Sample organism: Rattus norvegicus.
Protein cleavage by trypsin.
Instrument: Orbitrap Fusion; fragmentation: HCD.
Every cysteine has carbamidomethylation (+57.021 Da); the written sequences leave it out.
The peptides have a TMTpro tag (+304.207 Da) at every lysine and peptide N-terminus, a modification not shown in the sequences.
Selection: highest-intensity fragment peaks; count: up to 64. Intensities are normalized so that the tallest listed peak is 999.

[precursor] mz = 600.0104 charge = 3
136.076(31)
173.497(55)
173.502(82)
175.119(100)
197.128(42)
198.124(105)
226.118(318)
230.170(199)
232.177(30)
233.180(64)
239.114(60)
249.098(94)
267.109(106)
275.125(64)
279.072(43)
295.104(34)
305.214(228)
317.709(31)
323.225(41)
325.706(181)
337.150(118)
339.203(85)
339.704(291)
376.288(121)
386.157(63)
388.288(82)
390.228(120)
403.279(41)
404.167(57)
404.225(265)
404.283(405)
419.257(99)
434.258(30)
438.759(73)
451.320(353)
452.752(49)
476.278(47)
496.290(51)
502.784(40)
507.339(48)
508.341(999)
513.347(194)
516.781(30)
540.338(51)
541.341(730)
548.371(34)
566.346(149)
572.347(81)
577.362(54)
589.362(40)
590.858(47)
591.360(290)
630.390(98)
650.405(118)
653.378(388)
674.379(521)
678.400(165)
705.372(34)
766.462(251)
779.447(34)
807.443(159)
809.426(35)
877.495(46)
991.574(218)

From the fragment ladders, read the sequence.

Taking the precursor at m/z 600.0104 with its charge of 3+, we get a neutral mass of 1797.009 Da.

y series, C-terminal residue first, counted from water plus a proton (19.018):
y1 451.320: +432.302 = K(+304.21)
y2 566.346: +115.026 = D
y3 653.378: +87.032 = S
y4 766.462: +113.084 = L/I
y6 991.574: +225.112 = a mass that would fit P + Q
What is left from the last y ion to MH+: 806.44 = a gap, left open

b-ion series, N-terminus onward, starting at 1.007 (a proton):
b1 404.283: +403.276 = V with the terminal +304.21
b2 541.341: +137.058 = H
b3 678.400: +137.059 = H
b4 807.443: +129.043 = E

Together the steps give VHHE[225.112 Da]LSDK, with each open stretch written as its mass. Read L as L or I.

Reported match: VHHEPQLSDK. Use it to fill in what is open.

- PQ: calculated 225.111, observed 225.112
Total: 1797.003 Da calculated, 1797.009 Da from the precursor.

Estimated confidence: 99%
Fragment annotation: b2 at 541.34, b1 at 404.28, y3 at 653.38, y1 at 451.32, int PQ at 226.12, b3++ at 339.70, b4++ at 404.23, y4 at 766.46, intact tag at 305.21, y6 at 991.57, a2 at 513.35, b3 at 678.40, b4 at 807.44, y2 at 566.35, a1 at 376.29, a3 at 650.41, int HE at 267.11, int PQ-CO at 198.12, int HE-H2O at 249.10, int PQL at 339.20, y5-H2O++ at 438.76, int HH at 275.13, int HHE-H2O at 386.16, int HE-CO at 239.11, int HHE at 404.17, y6++ at 496.29, b5++ at 452.75, y5-NH3 at 877.50, a4 at 779.45, b6++ at 516.78